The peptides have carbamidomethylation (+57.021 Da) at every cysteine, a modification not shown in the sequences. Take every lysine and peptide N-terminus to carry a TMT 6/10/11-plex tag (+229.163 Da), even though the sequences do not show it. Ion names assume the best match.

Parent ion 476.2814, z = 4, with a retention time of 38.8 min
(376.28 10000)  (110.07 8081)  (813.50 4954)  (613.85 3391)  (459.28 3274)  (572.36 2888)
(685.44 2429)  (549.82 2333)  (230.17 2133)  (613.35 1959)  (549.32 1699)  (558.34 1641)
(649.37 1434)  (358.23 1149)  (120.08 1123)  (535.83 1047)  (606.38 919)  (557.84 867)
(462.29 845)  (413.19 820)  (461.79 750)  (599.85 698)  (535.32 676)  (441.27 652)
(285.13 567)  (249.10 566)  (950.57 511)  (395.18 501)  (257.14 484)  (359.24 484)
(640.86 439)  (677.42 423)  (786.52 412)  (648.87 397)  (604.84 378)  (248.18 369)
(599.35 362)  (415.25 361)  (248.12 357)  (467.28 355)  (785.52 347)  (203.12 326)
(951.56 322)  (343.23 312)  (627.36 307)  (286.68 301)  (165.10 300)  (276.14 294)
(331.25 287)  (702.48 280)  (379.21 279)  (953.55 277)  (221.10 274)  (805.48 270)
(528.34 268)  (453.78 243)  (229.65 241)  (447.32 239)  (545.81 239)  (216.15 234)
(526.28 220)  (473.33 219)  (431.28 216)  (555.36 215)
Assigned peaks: 376.28 (y1); 606.38 (y3); 677.42 (y4); 805.48 (y5); 358.23 (b1); 459.28 (b2); 572.36 (b3); 685.44 (b4); 813.50 (b5); 950.57 (b6); 549.32 (b7++); 613.35 (b8++); 648.87 (b9++); 441.27 (b2-H2O); 431.28 (a2); 951.56 (parent++); 257.14 (internal HF-CO); 276.14 (internal FQ); 285.13 (internal HF); 379.21 (internal IQH); 413.19 (internal QHF); 526.28 (internal IQHF); 110.07 (imm. H); 120.08 (imm. F); 230.17 (cleaved tag)
Putative peptide: QTLIQHFQAMVK, 99%
PTMs: only the fixed ones; Formula: C81[13C]8H146N20[15N]2O21S; Theoretical neutral mass: 1901.0963 Da; Explained intensity: 67%; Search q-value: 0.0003; Stretches of unproven order: M10-V11

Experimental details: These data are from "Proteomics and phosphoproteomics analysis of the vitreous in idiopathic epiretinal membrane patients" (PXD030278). Species: Homo sapiens. The sample: material: vitreous humor. Digestion enzyme: trypsin. Acquisition: HCD on Orbitrap Exploris 480.